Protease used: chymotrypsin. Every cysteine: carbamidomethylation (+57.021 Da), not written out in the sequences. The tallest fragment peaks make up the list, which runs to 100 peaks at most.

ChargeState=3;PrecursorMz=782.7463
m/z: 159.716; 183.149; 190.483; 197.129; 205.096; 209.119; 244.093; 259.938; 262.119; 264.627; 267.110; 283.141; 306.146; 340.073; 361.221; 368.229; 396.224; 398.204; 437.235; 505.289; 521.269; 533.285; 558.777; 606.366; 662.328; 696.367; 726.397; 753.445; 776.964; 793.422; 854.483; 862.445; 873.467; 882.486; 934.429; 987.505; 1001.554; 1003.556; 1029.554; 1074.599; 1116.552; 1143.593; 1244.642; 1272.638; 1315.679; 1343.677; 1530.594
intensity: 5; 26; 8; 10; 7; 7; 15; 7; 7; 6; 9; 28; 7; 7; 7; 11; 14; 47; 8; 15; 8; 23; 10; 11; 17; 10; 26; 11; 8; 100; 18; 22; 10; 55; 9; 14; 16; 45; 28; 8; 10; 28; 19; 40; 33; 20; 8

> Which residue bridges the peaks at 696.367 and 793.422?
The difference is 97.055, which corresponds to proline (P), residue mass 97.053.

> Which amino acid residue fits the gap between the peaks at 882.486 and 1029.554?
The distance between the peaks is 147.068, which fits the residue mass of phenylalanine (F), 147.068.

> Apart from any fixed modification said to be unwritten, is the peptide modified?
None to report.

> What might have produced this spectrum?
GVPRPVFEFNEAPLPGQIHEL [99%]

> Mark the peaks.
m/z 197.129: int(VP)
m/z 244.093: int(NE)
m/z 262.119: int(FN)
m/z 267.110: int(HE)
m/z 283.141: int(PGQ)
m/z 396.224: int(LPGQ)
m/z 398.204: y3
m/z 533.285: int(PGQIH)
m/z 606.366: int(PLPGQI)
m/z 662.328: int(PGQIHE)
m/z 696.367: y6
m/z 726.397: int(PRPVFE)
m/z 753.445: b7
m/z 793.422: y7
m/z 882.486: b8
m/z 1001.554: a9
m/z 1003.556: y9
m/z 1029.554: b9
m/z 1074.599: y10
m/z 1143.593: b10
m/z 1244.642: a11
m/z 1272.638: b11
m/z 1315.679: a12
m/z 1343.677: b12

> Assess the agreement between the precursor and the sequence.
+0.1 ppm, based on a calculated m/z of 782.7462.

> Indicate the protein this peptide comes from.
RNA helicase (ddx-17, Q9XUW5), residues 124 to 144.